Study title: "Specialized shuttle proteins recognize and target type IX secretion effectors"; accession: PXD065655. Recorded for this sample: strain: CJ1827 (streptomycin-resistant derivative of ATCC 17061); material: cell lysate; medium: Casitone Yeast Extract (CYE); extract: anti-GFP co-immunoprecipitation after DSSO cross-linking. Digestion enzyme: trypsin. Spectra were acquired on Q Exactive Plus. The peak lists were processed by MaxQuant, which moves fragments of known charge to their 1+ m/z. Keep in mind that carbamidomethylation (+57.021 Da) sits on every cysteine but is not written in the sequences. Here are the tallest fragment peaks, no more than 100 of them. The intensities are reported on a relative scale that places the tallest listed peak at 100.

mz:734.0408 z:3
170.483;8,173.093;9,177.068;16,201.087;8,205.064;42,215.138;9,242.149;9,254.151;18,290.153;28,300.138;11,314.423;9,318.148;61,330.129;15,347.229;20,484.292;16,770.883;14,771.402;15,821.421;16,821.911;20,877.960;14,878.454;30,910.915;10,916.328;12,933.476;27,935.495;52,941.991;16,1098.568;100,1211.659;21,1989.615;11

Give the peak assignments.
347.229: y3
484.292: y4
935.495: y8
1098.568: y9
1211.659: y10
770.883: y13^2+
821.421: y14^2+
877.960: y15^2+
941.991: y16^2+
205.064: b2
318.148: b3
933.476: y16-NH3^2+
254.151: b3-CH4SO
300.138: b3-H2O
177.068: a2
290.153: a3
173.093: TA internal
201.087: AE internal
215.138: LT internal
242.149: LQ internal
330.129: AEE internal

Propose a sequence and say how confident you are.
M[Oxidation]GLQLTAEEIYSINHHSLK
ID confidence: 0.99

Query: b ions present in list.
b2 and b3.

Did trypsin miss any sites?
None.

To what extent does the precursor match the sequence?
With a calculated m/z of 734.0404, the error comes to +0.5 ppm.